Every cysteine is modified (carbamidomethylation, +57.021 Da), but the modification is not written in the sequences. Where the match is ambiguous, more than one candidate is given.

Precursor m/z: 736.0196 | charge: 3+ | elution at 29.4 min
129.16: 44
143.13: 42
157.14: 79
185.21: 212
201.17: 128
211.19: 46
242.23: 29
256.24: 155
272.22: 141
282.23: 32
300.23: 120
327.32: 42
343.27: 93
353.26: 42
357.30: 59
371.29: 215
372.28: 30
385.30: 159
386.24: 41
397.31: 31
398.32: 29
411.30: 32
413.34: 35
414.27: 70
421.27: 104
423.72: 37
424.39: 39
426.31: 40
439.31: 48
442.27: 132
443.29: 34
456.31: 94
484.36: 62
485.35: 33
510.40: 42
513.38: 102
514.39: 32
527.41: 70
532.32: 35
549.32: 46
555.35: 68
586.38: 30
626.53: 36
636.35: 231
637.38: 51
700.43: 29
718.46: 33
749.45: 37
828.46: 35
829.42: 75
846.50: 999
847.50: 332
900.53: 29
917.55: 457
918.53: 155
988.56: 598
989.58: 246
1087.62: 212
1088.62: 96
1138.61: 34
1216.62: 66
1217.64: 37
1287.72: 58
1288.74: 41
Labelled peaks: 371.29 = b(3), 201.17 = y(2)-NH3, 343.27 = a(3), 129.16 = y(1)-H2O, 353.26 = b(3)-H2O, 626.53 = y(12)²⁺, 1138.61 = y(11), 372.28 = b(3)+i, 242.23 = b(2)
Hits:
1. QLEQAQQELSSASSEEDKAK, 60%
Precursor neutral mass: 2205.037 Da

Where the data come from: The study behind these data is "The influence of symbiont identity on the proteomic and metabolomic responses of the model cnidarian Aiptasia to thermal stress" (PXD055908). The material is from Exaiptasia diaphana. Experimental condition: material: host tissue fraction (symbionts removed). Cleavage enzyme: trypsin. These are HCD spectra acquired on Orbitrap Fusion Lumos. Low-resolution MS/MS; allow 0.5 m/z on fragment masses.